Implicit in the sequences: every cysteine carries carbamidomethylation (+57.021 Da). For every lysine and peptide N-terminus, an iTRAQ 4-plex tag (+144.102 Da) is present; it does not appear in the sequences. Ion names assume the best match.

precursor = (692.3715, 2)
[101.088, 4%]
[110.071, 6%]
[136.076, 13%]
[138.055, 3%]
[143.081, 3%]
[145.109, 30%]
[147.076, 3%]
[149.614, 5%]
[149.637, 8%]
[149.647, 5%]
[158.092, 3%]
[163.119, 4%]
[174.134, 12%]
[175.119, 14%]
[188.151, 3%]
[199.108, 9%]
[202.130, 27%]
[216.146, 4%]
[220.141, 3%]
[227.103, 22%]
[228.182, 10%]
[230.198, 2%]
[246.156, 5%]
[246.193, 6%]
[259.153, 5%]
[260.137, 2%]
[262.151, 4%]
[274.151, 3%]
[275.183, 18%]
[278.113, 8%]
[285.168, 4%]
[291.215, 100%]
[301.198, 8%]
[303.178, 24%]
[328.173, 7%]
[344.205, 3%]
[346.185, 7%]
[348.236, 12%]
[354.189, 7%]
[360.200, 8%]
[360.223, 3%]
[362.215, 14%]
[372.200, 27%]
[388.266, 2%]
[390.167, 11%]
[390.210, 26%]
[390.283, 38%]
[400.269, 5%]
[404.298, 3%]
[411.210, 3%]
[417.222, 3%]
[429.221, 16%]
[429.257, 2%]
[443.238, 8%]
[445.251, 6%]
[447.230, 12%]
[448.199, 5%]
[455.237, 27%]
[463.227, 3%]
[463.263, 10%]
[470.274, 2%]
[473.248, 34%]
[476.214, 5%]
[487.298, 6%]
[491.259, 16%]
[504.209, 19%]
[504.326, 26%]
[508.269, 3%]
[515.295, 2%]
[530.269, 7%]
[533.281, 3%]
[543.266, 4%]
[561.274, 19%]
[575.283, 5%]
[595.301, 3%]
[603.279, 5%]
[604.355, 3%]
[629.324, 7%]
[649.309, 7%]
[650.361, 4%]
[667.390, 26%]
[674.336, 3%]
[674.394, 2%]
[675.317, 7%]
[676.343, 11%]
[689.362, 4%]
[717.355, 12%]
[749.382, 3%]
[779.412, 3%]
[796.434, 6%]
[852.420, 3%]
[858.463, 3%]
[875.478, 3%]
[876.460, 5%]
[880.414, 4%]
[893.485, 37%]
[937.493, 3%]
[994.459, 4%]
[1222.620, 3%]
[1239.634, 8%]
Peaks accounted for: 291.22 y1, 390.28 y2, 504.33 y3, 667.39 y4, 796.43 y5, 893.49 y6, 202.13 b1, 303.18 b2, 390.21 b3, 491.26 b4, 717.36 b6, 880.41 b7, 994.46 b8, 487.30 y3-NH3, 650.36 y4-NH3, 779.41 y5-NH3, 875.48 y6-H2O, 876.46 y6-NH3, 285.17 b2-H2O, 372.20 b3-H2O, 473.25 b4-H2O, 174.13 a1, 275.18 a2, 362.22 a3, 463.26 a4, 689.36 a6, 852.42 a7, 199.11 internal TP, 227.10 internal PE, 278.11 internal YN, 390.17 internal PEY, 504.21 internal PEYN, 603.28 internal PEYNV, 136.08 imm. Y, 145.11 tag ion
Call: GTSTPEYNVK 0.99
Modifications: only the fixed ones | Chemical formula: C55[13C]6H98N14[15N]2O20 | Calculated mass: 1382.7285 Da | Precursor mass error: -0.1 ppm | Backbone bonds with an ion: 9 of 9 | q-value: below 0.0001 | Source protein: Calpain-5 (Capn5, O08688) | Location: 556-565 | Organism: Mus musculus | Observed mass: 1382.728 Da

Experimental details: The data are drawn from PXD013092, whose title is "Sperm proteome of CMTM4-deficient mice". Sample source (organism): Mus musculus. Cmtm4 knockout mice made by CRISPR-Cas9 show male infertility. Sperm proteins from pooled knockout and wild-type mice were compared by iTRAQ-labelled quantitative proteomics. Sample details: material: sperm; itraq mix: Cmtm4 knockout and wild type. The protease used was trypsin. Acquired on Q Exactive.